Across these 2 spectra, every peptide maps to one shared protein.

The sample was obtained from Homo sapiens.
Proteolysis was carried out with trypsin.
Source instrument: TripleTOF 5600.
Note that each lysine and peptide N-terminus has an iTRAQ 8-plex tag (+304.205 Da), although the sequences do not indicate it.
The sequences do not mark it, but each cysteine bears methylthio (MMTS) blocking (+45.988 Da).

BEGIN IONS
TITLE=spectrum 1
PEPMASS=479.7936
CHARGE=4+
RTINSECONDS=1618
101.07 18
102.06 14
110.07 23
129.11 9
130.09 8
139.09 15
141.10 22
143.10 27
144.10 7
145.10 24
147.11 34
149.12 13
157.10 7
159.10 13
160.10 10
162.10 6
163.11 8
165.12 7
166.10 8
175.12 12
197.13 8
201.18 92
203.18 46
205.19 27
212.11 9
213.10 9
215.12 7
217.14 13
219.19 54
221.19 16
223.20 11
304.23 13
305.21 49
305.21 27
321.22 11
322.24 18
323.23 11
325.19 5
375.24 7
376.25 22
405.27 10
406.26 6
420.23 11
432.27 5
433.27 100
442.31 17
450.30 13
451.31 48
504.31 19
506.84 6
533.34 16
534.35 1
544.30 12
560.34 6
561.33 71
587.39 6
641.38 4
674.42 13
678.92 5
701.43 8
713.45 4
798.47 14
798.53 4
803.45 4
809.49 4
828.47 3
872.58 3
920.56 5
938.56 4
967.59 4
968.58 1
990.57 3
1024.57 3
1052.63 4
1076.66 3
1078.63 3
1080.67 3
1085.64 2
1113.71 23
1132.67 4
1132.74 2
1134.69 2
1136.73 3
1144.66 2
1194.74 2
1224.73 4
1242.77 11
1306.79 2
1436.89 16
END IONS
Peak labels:
451.31 → y_1
442.31 → y_2²⁺
506.84 → y_3²⁺
1113.71 → y_4
1242.77 → y_5
433.27 → b_1
561.33 → b_2
674.42 → b_3
803.45 → b_4
1224.73 → y_5-H2O
544.30 → b_2-NH3
405.27 → a_1
533.34 → a_2
305.21 → intact tag
Best candidate: QQLETEKK, very high, 99%

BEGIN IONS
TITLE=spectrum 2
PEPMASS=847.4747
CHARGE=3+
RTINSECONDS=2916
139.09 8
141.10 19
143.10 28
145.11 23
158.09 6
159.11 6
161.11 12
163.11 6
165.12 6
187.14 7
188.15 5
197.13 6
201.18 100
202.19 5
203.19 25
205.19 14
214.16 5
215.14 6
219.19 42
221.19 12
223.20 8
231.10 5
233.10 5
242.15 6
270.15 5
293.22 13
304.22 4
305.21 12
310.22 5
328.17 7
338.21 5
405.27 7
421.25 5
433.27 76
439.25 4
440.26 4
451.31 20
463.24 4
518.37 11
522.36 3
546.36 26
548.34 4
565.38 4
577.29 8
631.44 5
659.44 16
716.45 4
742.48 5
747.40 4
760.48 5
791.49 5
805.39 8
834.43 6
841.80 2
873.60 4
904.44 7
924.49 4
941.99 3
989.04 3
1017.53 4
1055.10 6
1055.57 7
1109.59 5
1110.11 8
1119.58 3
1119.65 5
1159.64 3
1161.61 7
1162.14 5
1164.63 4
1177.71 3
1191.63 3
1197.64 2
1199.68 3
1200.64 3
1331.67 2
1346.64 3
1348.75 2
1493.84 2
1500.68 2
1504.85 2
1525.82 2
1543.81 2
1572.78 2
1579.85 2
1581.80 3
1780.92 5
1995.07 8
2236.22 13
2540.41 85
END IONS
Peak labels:
451.31 → y_1
1164.63 → y_7
747.40 → y_10²⁺
834.43 → y_12²⁺
1780.92 → y_13
1995.07 → y_15
433.27 → b_1
546.36 → b_2
659.44 → b_3
760.48 → b_4
1504.85 → b_11
548.34 → y_2-NH3
989.04 → y_15-H2O²⁺
742.48 → b_4-H2O
1159.64 → b_8-NH3
405.27 → a_1
631.44 → a_3
841.80 → p-NH3³⁺
2540.41 → p
305.21 → intact tag
Best candidate: QLLTLSSELSQARDENK, very high, 99%

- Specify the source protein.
  Ezrin (EZR, P15311).

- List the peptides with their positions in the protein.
  QQLETEKK (321-328), QLLTLSSELSQARDENK (530-546).

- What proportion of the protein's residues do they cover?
  4% of the protein: 25 of 586 residues.